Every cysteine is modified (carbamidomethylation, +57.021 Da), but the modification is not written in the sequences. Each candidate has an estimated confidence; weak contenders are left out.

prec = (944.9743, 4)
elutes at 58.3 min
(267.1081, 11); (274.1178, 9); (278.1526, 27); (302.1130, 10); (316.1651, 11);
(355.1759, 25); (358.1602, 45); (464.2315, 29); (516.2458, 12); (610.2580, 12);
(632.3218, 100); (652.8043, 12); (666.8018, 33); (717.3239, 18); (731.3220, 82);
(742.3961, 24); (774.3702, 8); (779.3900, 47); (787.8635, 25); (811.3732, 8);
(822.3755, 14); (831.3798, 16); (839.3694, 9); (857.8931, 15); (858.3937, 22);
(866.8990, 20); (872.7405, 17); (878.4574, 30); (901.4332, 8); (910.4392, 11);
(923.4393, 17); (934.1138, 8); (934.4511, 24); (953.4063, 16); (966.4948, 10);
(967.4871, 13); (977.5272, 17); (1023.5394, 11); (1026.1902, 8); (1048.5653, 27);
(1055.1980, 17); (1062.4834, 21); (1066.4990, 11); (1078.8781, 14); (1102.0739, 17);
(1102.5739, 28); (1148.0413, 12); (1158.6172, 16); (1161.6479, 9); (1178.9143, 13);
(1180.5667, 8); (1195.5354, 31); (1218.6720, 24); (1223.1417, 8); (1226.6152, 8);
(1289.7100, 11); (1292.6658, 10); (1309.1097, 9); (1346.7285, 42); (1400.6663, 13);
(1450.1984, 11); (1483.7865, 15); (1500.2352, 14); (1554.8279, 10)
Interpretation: IEDWASHNIEHEISAIYDVAHGAGLAVVFPAWMK
Probability correct: 90%
PTMs: none; Formula: C174H254N44O49S; Calculated monoisotopic mass: 3775.8457 Da; Explained intensity: 84%; Observed mass: 3775.868 Da; Stretches of unproven order: I1-E2, W4-H7, Y17-D18, P30-A31, M33-K34
Peak assignments:
  632.32 y5
  731.32 b12(2+)
  779.39 y6
  358.16 b3
  1346.73 y13
  666.80 b11(2+)
  1195.54 b10
  878.46 y7
  464.23 y3
  1102.57 y21(2+) isotope
  278.15 y2
  1048.57 y9
  355.18 internal PAW
  787.86 b13(2+)
  934.45 b26(3+) isotope
  742.40 y14(2+)
  1218.67 y11
  858.39 b15-NH3(2+)
  1062.48 b18(2+)
  866.90 b15(2+)
  1102.07 y21(2+)
  923.44 b16(2+)
  872.74 b24(3+)
  977.53 y8
  953.41 b8
  1158.62 y22(2+)
  831.38 b14(2+)
  1483.79 y14
  857.89 b15-H2O(2+)
  822.38 b14-H2O(2+)
  1400.67 b26(2+)
  1178.91 y32(3+)
  267.11 internal EH
  910.44 b25(3+)
  1289.71 y12
  316.17 internal FPA
  1066.50 b9
  1450.20 b27(2+)
  302.11 internal DW
  966.49 y18(2+)
  1554.83 y15
  1161.65 y10
  839.37 b7
  274.12 internal DW-CO
  934.11 b26(3+)
  811.37 a7
  1223.14 y23(2+)

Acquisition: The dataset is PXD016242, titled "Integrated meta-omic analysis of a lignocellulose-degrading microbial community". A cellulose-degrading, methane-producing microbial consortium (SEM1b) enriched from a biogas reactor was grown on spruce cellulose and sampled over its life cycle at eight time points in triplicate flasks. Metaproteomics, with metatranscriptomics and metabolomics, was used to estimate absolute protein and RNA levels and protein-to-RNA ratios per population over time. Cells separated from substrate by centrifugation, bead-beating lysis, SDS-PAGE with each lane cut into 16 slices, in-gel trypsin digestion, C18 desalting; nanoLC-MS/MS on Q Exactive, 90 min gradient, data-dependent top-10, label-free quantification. Conditions of this sample: organism: SEM1b microbial consortium (Ruminiclostridium thermocellum, Coprothermobacter proteolyticus, Methanothermobacter thermautotrophicus and others); material: cells from culture; medium: spruce cellulose medium; time: 18 h. Digestion protease: trypsin. Spectra from Q Exactive, fragmentation method HCD.